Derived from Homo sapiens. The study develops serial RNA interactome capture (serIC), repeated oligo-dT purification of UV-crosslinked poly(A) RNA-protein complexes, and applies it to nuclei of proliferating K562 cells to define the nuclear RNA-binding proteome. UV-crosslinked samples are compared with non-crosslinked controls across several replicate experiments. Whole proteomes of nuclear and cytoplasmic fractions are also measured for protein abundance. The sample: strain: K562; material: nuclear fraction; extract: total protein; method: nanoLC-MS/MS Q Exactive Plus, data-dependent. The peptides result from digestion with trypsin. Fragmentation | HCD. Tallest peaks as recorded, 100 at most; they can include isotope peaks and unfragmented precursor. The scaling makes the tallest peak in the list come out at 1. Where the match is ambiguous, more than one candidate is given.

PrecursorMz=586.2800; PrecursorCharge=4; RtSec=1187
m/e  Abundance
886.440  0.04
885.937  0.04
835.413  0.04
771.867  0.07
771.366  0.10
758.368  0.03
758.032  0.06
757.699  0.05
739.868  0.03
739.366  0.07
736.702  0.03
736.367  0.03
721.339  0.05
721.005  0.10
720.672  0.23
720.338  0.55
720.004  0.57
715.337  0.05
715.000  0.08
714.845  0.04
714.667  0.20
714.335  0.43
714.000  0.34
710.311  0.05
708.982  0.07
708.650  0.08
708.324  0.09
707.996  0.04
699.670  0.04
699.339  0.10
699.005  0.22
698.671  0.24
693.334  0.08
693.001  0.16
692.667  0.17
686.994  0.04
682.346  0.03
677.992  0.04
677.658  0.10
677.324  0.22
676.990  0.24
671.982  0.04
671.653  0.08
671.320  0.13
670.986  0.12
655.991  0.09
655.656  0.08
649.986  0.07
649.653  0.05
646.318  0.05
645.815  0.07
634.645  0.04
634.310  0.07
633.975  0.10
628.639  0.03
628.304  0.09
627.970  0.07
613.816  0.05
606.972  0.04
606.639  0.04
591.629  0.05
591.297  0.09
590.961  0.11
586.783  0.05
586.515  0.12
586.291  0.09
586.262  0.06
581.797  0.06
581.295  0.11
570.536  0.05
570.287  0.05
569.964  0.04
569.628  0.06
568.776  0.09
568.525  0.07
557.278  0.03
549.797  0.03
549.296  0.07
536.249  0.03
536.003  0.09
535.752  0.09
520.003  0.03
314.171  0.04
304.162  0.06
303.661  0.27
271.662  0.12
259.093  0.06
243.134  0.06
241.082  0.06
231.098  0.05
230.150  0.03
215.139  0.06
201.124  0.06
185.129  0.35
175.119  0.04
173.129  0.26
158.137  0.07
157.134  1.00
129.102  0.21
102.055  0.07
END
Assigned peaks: y1 +R at 175.119 | y4++ +M[Oxidation]RQ at 303.661 | y9++ at 581.295 | y10++ +E at 645.815 | y12++ +NH at 771.366 | y13++ +K at 835.413 | y13+++ at 557.278 | y14++ +T at 885.937 | y14+++ at 590.961 | y15+++ +E at 633.975 | y16+++ +E at 676.990 | y17+++ +E at 720.004 | y18+++ +L at 757.699 | y18++++ at 568.525 | b2 +AL at 185.129 | b3 +E at 314.171 | y4-CH4SO++ at 271.662 | y9-CH4SO++ at 549.296 | y10-CH4SO++ at 613.816 | y12-CH4SO++ at 739.366 | a2 at 157.134 | parent-CH4SO++++ at 570.287 | LE-CO internal at 215.139 | TK internal at 230.150 | ET internal at 231.098 | EE-H2O internal at 241.082 | LE internal at 243.134 | EE internal at 259.093 | E immonium at 102.055 | a2 M+1 at 158.137 | y4++ M+1 at 304.162 | y9-CH4SO++ M+1 at 549.797 | y18++++ M+1 at 568.776 | parent-CH4SO++++ M+1 at 570.536 | y9++ M+1 at 581.797 | y14+++ M+1 at 591.297 | y14+++ M+2 at 591.629 | y15+++ M+1 at 634.310 | y15+++ M+2 at 634.645 | y10++ M+1 at 646.318 | y16+++ M+1 at 677.324 | y16+++ M+2 at 677.658 | y16+++ M+3 at 677.992 | y17+++ M+1 at 720.338 | y17+++ M+2 at 720.672 | y17+++ M+3 at 721.005 | y12-CH4SO++ M+1 at 739.868 | y18+++ M+1 at 758.032 | y18+++ M+2 at 758.368 | y12++ M+1 at 771.867 | y14++ M+1 at 886.440
Sequence: ALEEETKNHEAQIQDM[Oxidation]RQR
Reliability: probable, 90%
Share of listed intensity explained: 56%
Protein's organism: Homo sapiens